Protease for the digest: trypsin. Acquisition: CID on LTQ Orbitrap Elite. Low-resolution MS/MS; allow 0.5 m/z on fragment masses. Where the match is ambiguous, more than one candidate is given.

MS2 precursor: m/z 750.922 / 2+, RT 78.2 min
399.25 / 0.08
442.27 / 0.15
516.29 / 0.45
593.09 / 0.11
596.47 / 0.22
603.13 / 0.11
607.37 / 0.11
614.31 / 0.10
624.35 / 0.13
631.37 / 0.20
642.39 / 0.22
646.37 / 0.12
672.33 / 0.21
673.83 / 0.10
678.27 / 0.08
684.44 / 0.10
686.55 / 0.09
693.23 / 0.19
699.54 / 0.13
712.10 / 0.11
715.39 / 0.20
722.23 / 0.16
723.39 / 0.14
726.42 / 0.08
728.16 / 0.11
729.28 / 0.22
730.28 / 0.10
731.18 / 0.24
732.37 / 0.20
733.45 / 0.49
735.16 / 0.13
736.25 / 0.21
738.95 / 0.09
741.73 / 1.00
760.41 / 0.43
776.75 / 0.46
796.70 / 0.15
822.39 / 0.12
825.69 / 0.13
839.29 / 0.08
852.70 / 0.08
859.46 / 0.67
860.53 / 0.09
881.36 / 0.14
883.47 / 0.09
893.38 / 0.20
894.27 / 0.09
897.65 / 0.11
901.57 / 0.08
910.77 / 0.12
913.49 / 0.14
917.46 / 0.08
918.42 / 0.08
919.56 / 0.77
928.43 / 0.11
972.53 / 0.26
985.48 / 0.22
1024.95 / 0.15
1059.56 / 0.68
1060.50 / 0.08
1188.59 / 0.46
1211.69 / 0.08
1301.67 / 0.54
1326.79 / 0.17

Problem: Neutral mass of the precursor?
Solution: M = (m/z − 1.00728) × 2 = 1499.829 Da.

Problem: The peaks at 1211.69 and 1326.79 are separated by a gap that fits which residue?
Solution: The difference is 115.10, which corresponds to aspartate (D), residue mass 115.03.

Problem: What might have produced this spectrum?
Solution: AKLESLVEDLIDR (confident, 99%)

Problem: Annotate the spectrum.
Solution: [(516.29, "y4"), (631.37, "y5"), (760.41, "y6"), (859.46, "y7"), (972.53, "y8"), (1059.56, "y9"), (1188.59, "y10"), (1301.67, "y11"), (715.39, "y12++"), (442.27, "b4"), (642.39, "b6"), (985.48, "b9"), (1211.69, "b11"), (1326.79, "b12"), (614.31, "y5-NH3"), (624.35, "b6-H2O"), (741.73, "precursor-H2O++"), (860.53, "y7 isotope"), (1060.50, "y9 isotope")]

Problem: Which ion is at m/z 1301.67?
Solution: mz=1301.67; ion=y11; description=the last 11 residues (LESLVEDLIDR), charge 1+

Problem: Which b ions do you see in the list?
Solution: b4, b6, b9, b11 and b12.

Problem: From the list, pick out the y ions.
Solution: y4, y5, y6, y7, y8, y9, y10, y11 and y12.

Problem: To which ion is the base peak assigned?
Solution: m/z 741.73 = precursor-H2O++; the whole peptide after loss of water.